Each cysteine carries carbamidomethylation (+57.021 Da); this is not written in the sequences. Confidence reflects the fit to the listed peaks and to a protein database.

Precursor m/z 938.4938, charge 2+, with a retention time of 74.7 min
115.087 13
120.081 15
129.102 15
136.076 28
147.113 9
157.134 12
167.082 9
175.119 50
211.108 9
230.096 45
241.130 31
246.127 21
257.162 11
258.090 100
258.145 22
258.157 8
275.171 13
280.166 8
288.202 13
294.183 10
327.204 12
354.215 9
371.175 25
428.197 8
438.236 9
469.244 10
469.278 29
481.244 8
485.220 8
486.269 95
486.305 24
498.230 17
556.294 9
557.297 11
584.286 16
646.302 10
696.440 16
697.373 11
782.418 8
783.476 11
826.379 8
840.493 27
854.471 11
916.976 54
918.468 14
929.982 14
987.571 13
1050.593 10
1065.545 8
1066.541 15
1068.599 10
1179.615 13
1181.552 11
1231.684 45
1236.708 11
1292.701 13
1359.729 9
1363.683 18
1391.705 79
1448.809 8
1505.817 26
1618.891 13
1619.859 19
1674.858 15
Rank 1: PCIGGVILFHETLYQK via the M+1 peak (90%)
Modified residues: only the fixed ones; Chemical formula: C87H135N21O23S; Calculated monoisotopic mass: 1873.9760 Da; From protein: Fructose-bisphosphate aldolase A (ALDOA, P04075); Residues: 72-87; Organism: Homo sapiens
Fragment ions: [(147.113, "y1+"), (275.171, "y2+"), (438.236, "y3+"), (918.468, "y7+"), (1065.545, "y8+"), (258.090, "b2+"), (371.175, "b3+"), (428.197, "b4+"), (485.220, "b5+"), (584.286, "b6+"), (697.373, "b7+"), (129.102, "y1-H2O+"), (257.162, "y2-H2O+"), (258.145, "y2-NH3+"), (230.096, "a2+"), (556.294, "a6+"), (327.204, "internal IGGV"), (481.244, "internal HETL"), (120.081, "imm(F)"), (136.076, "imm(Y)"), (557.297, "a6+ isotope"), (1066.541, "y8+ isotope")]

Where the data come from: Organism(s): Homo sapiens. The method of fragmentation was HCD.